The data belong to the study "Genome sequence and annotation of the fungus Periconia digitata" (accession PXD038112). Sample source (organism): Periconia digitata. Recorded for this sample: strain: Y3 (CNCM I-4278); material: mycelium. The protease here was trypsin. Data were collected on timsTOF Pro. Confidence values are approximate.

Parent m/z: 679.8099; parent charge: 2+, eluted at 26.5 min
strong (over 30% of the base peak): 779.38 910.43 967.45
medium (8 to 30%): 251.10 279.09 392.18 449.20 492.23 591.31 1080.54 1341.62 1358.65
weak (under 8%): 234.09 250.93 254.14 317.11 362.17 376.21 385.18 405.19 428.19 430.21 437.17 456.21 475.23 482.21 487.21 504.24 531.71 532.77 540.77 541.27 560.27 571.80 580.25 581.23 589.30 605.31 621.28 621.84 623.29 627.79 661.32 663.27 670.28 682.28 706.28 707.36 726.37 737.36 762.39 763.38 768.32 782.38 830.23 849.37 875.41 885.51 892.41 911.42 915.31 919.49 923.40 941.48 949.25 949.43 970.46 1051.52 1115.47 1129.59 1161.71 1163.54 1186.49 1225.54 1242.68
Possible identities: {"DYLGMTSVSTER": "99%"}
Modified residues: none | Monoisotopic mass: 1357.6184 Da | Mass error: -9.7 ppm | Intensity explained: 70% | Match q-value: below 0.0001 | From protein: Calcium-transporting ATPase (PDIGIT_LOCUS1815, A0A9W4XQC6) | Protein positions: 708-719
Interpreted peaks: 492.23 y4; 591.31 y5; 779.38 y7; 910.43 y8; 967.45 y9; 1080.54 y10; 540.77 y10 2+; 279.09 b2; 392.18 b3; 449.20 b4; 580.25 b5; 768.32 b7; 661.32 y6-NH3; 892.41 y8-H2O; 949.43 y9-H2O; 475.23 y9-H2O 2+; 849.37 b8-H2O; 251.10 a2